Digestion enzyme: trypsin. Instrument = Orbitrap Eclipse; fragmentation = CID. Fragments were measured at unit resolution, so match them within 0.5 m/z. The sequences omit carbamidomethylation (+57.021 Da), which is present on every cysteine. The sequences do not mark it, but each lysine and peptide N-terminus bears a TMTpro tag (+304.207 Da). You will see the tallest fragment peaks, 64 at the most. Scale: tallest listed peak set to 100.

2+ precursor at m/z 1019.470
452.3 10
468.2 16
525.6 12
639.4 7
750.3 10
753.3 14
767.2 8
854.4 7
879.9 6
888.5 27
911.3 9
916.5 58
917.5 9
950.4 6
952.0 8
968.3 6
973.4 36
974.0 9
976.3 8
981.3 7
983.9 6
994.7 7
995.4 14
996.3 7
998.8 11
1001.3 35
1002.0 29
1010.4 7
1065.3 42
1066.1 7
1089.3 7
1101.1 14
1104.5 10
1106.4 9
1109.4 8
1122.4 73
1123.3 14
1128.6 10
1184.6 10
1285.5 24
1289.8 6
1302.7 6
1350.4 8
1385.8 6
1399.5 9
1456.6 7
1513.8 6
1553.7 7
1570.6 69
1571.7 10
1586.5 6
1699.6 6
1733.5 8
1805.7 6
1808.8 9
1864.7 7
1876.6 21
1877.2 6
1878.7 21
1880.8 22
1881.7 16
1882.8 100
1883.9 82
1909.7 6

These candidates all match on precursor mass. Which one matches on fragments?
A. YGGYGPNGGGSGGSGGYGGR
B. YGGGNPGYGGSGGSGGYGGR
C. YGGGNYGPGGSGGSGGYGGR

Answer: C

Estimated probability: 0.99
Peak labels: 1122.4 [y14], 1570.6 [y19], 916.5 [b6], 1065.3 [y13], 973.4 [b7], 888.5 [a6], 1285.5 [y15], 468.2 [b1], 753.3 [b5], 1123.3 [y14 M+1], 1184.6 [b10], 1571.7 [y19 M+1], 750.3 [y9-NH3], 452.3 [y4], 917.5 [b6 M+1], 911.3 [y11], 1399.5 [y16], 1109.4 [b9-H2O], 767.2 [y9], 1456.6 [y17], 1553.7 [y19-NH3], 854.4 [y10], 1010.4 [p-H2O 2+], 639.4 [b4], 950.4 [y12-H2O], 968.3 [y12], 1586.5 [b16]